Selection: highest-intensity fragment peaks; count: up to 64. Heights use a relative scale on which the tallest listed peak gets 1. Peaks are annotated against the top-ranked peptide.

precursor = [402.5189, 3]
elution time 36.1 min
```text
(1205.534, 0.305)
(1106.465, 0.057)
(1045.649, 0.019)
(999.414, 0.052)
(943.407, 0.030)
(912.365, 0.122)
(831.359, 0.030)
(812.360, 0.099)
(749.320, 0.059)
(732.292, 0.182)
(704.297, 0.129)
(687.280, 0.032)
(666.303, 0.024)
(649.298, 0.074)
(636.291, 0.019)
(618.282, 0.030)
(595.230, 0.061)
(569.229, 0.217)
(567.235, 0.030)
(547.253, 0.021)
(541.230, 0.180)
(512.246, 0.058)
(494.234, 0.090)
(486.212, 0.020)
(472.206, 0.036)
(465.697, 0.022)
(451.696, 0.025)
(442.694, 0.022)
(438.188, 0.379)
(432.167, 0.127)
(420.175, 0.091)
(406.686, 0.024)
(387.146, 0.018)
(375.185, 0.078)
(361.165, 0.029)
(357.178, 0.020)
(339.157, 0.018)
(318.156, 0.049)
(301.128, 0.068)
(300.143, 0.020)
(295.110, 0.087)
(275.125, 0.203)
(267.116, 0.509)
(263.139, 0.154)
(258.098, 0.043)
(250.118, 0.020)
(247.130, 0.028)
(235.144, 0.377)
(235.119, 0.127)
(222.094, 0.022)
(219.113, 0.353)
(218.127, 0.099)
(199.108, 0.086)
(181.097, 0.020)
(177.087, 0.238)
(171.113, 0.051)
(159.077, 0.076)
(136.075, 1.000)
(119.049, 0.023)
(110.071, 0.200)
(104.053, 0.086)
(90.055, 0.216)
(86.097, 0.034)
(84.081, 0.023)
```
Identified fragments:
* 90.055 = y1+
* 177.087 = y2+
* 375.185 = y4+
* 512.246 = y5+
* 649.298 = y6+
* 812.360 = y7+
* 406.686 = y7++
* 943.407 = y8+
* 472.206 = y8++
* 1106.465 = y9+
* 263.139 = b2+
* 831.359 = b6+
* 159.077 = y2-H2O+
* 357.178 = y4-H2O+
* 494.234 = y5-H2O+
* 235.144 = a2+
* 1205.534 = precursor+
* 171.113 = internal-PT-CO
* 181.097 = internal-PT-H2O
* 199.108 = internal-PT
* 235.119 = internal-HP
* 247.130 = internal-HH-CO
* 267.116 = internal-YM-CO
* 275.125 = internal-HH
* 295.110 = internal-YM
* 301.128 = internal-YH
* 432.167 = internal-MYH
* 438.188 = internal-YHH
* 569.229 = internal-MYHH
* 595.230 = internal-YMYH
* 104.053 = immonium M
* 110.071 = immonium H
* 136.075 = immonium Y
ID: VYMYHHPTSA
Certainty: 0.99
Other possibilities: -
Modified residues: none
Bond coverage: 8 of 9
Organism: Homo sapiens
Residues the ladder does not order: P7-T8

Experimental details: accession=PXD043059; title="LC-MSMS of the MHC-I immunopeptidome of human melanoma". Biological source: Homo sapiens. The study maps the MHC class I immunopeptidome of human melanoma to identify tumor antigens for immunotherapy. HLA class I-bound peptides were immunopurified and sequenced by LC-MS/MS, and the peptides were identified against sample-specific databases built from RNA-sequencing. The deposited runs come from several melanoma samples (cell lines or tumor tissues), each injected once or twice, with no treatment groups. Sample details: extract: MHC class I immunoprecipitated peptides. There was no protease digestion in this experiment. What were the spectra measured on? orbitrap.